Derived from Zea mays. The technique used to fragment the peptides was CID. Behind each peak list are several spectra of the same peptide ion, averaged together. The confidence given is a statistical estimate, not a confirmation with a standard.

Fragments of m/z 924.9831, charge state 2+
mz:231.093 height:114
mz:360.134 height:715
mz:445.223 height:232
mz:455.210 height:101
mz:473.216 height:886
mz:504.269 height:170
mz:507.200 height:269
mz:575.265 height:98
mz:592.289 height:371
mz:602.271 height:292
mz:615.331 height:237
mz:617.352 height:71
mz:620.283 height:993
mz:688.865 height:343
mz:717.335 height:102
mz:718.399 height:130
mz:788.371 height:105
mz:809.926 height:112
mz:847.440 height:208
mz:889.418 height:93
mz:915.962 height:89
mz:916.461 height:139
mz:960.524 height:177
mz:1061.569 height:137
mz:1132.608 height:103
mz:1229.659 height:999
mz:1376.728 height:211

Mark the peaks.
m/z 504.27: y5
m/z 617.35: y6
m/z 718.40: y7
m/z 847.44: y8
m/z 960.52: y9
m/z 1061.57: y10
m/z 1132.61: y11
m/z 1229.66: y12
m/z 615.33: y12^2
m/z 1376.73: y13
m/z 688.87: y13^2
m/z 809.93: y15^2
m/z 231.09: b2
m/z 360.13: b3
m/z 473.22: b4
m/z 620.28: b5
m/z 717.34: b6
m/z 788.37: b7
m/z 889.42: b8
m/z 455.21: b4-H2O
m/z 602.27: b5-H2O
m/z 445.22: a4
m/z 592.29: a5
m/z 915.96: p-H2O^2
m/z 916.46: p-NH3^2

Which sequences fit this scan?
{"TEEIFPATLETISNVGK": "very strong"}

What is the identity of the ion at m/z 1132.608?
m/z 1132.608: y11, the last 11 residues (ATLETISNVGK), charge 1+.

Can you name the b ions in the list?
b2, b3, b4, b5, b6, b7 and b8.

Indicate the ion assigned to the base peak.
It is y12 at m/z 1229.659: the last 12 residues (PATLETISNVGK), charge 1+.

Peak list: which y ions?
y5, y6, y7, y8, y9, y10, y11, y12, y13 and y15.